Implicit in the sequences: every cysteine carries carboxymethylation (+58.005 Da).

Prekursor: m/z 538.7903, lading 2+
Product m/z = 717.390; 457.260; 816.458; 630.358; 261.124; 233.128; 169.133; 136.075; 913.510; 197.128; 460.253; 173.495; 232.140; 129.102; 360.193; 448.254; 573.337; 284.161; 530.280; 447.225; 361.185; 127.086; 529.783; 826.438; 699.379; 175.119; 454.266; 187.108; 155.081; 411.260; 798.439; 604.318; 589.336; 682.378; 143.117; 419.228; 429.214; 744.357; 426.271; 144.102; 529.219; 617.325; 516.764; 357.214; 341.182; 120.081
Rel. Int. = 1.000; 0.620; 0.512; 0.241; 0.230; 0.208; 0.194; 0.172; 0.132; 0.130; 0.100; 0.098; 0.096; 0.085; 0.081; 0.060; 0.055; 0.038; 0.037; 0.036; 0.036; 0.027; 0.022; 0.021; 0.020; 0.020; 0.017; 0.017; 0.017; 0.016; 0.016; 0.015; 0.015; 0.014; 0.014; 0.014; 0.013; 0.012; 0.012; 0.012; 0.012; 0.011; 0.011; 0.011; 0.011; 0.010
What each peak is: 717.390: y7; 457.260: y9++; 816.458: y8; 630.358: y6; 261.124: b2; 233.128: a2; 169.133: internal PV-CO; 136.075: imm(Y); 913.510: y9; 197.128: internal PV; 460.253: y4; 232.140: y2; 360.193: b3; 448.254: y9-H2O++; 573.337: y5; 284.161: internal PVS; 530.280: prec-NH3++; 447.225: b4; 361.185: y3; 529.783: prec-H2O++; 699.379: y7-H2O; 175.119: y1; 454.266: internal PVSGL; 187.108: internal VS; 589.336: a6; 419.228: a4; 429.214: b4-H2O; 617.325: b6; 357.214: internal VSGL; 341.182: internal PVSG
Likeliest peptide: YPVSGLVEGR
ID confidence: 99%
Other contenders: none
Formula: C48H77N13O15
Precursor mass error: -0.2 ppm
Cleavages seen: 9 of 9
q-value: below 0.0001
Residues whose order the peaks leave open: none

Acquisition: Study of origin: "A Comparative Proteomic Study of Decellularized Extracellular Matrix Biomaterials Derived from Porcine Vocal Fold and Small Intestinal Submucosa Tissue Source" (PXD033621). The sample analysed here came from Sus scrofa. Vocal fold dECM made by NaCl lysis, nuclease and isopropanol washes, then cryomilling. Lysates run as a single stacking gel band, reduced with DTT, alkylated with iodoacetic acid, trypsin digested. Nano-LC C18 3 h gradient, Orbitrap Fusion, HCD top speed. Sample details: material: vocal fold; treatment: decellularized. Digestion protease: trypsin. The data come from Orbitrap Fusion.